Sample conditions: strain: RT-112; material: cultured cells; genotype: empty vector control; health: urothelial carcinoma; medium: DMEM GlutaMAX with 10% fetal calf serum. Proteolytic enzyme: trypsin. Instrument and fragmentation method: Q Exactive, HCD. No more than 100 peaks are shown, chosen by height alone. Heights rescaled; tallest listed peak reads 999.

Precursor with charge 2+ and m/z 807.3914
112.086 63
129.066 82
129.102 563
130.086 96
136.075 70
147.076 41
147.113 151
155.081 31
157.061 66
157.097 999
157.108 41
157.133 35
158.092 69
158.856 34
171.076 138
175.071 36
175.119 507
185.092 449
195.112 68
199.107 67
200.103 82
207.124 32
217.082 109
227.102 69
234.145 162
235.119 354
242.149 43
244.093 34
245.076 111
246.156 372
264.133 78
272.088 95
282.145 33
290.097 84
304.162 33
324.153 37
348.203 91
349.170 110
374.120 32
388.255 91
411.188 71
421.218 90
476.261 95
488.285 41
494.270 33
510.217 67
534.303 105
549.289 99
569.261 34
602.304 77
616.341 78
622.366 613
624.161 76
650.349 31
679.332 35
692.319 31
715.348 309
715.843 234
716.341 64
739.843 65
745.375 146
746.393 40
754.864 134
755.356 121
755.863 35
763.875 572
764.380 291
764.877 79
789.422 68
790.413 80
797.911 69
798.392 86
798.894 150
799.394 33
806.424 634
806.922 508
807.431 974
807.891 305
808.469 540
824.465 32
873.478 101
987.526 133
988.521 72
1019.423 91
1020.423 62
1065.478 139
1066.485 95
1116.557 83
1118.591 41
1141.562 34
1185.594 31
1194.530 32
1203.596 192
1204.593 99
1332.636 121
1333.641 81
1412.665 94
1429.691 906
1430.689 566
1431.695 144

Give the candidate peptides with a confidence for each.
SPPESENKEQLEAR 99%

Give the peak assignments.
157.097 = a2+ | 1429.691 = y12+ | 763.875 = y13++ | 1430.689 = y12+ M+1 | 175.119 = y1+ | 185.092 = b2+ | 246.156 = y2+ | 715.348 = y12++ | 764.380 = y13++ M+1 | 1203.596 = y10+ | 798.894 = prec-H2O++ M+1 | 745.375 = y6+ | 1431.695 = y12+ M+2 | 754.864 = y13-H2O++ | 987.526 = y8+ | 755.356 = y13-NH3++ | 1332.636 = y11+ | 217.082 = ES internal | 873.478 = y7+ | 1204.593 = y10+ M+1 | 1412.665 = y12-NH3+ | 798.392 = prec-H2O++ | 1116.557 = y9+ | 1333.641 = y11+ M+1 | 764.877 = y13++ M+2 | 264.133 = b3-H2O+ | 616.341 = y5+ | 602.304 = y10++ | 988.521 = y8+ M+1 | 411.188 = b4+ | 227.102 = PE internal | 158.092 = y1-NH3+ | 195.112 = PP internal | 199.107 = PE-CO internal | 112.086 = immonium R-NH3 | 242.149 = QL internal | 488.285 = y4+ | 157.108 = y1-H2O+ | 324.153 = PPE internal | 755.863 = y13-NH3++ M+1 | 244.093 = EN internal | 494.270 = y8++ | 799.394 = prec-H2O++ M+2 | 282.145 = b3+ | 1185.594 = y10-H2O+

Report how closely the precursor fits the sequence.
The mass error is -0.6 ppm, as the calculated m/z is 807.3919.

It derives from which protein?
Squalene monooxygenase (SQLE, Q14534), residues 83 to 96.

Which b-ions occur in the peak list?
b2, b3 and b4.